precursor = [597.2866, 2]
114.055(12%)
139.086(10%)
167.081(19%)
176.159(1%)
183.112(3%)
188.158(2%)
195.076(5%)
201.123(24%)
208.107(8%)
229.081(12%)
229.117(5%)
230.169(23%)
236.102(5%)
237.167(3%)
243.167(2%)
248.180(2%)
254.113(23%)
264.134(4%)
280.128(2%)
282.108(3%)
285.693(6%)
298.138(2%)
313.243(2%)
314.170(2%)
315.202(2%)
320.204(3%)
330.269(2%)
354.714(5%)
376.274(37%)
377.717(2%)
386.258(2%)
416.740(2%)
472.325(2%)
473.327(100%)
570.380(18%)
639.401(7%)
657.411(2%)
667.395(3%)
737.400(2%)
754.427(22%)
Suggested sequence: (ac)-ADLDS(ph)PPK(tmt)
Confidence in the match: secure
Modifications: acetylation on the N-terminus, phosphorylation on S5 and a TMT 6/10/11-plex tag on K8 | Chemical formula: C46[13C]4H82N10[15N]O20P | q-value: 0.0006 | Residues the ladder does not order: L3-S5
Fragment annotation:
b1	114.055
int. DL-CO	201.123
b2	229.081
int. DL	229.117
whole tag	230.169
a3	314.170
y4-H3PO4^2+	320.204
y1	376.274
y5-H3PO4^2+	377.717
y2	473.327
y3	570.380
y4-H3PO4	639.401
y5-H3PO4	754.427

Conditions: The sample was prepared from Homo sapiens. Conditions of this sample: strain: KKU-100; material: biliary tract cancer cells; extract: IMAC phosphopeptide enrichment. The digest was prepared with trypsin. The spectra were recorded on Q Exactive.